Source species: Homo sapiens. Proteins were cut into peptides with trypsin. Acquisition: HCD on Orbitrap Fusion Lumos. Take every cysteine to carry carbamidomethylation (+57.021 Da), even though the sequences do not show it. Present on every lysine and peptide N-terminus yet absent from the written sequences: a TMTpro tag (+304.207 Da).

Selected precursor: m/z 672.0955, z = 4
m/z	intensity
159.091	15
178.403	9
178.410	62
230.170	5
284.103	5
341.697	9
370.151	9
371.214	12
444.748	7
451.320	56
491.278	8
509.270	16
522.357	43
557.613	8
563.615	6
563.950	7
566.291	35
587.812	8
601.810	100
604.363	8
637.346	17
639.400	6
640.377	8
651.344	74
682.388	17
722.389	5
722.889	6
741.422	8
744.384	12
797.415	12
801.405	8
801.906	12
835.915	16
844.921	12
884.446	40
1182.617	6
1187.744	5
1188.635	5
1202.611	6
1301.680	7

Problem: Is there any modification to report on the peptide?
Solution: No, none.

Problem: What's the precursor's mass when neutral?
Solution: It is 2684.353 Da, since (m/z − 1.00728) × 4 gives that value.

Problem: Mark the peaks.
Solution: 451.320 y1; 522.357 y2; 682.388 y3; 341.697 y3^2; 797.415 y4; 884.446 y5; 491.278 b2; 604.363 b3; 741.422 b4; 371.214 b4^2; 444.748 b5^2; 509.270 b6^2; 566.291 b7^2; 1202.611 b8; 601.810 b8^2; 1301.680 b9; 651.344 b9^2; 744.384 b10^2; 801.405 b11^2; 844.921 b12^2; 835.915 b12-H2O^2; 159.091 Imm-W; 801.906 b11^2+i

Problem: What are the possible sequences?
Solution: GELHFENAVWNSISDCAK
Reliability: high, 99%